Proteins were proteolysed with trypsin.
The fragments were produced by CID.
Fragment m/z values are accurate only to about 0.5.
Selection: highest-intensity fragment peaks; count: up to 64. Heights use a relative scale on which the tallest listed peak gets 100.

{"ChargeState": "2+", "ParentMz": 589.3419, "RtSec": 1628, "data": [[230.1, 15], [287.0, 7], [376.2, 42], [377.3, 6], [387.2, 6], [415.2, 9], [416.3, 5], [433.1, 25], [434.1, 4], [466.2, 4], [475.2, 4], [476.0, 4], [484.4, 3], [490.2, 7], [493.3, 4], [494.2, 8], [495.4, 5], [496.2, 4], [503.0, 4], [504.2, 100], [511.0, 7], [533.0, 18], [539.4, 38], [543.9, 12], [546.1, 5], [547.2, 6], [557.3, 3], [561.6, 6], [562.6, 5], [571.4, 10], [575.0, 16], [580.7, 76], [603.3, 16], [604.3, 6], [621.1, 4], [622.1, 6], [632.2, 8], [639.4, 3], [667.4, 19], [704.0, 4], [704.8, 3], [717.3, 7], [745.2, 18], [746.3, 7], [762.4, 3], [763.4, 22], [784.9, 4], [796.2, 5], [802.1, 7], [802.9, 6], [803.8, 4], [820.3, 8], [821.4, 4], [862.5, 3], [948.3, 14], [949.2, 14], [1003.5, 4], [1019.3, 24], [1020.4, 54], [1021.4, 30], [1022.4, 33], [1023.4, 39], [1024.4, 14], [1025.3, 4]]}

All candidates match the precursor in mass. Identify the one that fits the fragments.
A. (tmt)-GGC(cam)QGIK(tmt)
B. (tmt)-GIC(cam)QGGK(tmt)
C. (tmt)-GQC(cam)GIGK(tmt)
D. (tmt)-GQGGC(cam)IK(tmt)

Candidate C.

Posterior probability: 99%
Identified fragments: 287.0 = b1 | 376.2 = y1 | 377.3 = y1 13C | 387.2 = a2 | 415.2 = b2 or y2-H2O | 433.1 = y2 | 434.1 = y2 13C | 546.1 = y3 | 547.2 = a3 | 575.0 = b3 | 603.3 = y4 | 632.2 = b4 | 745.2 = b5 | 763.4 = y5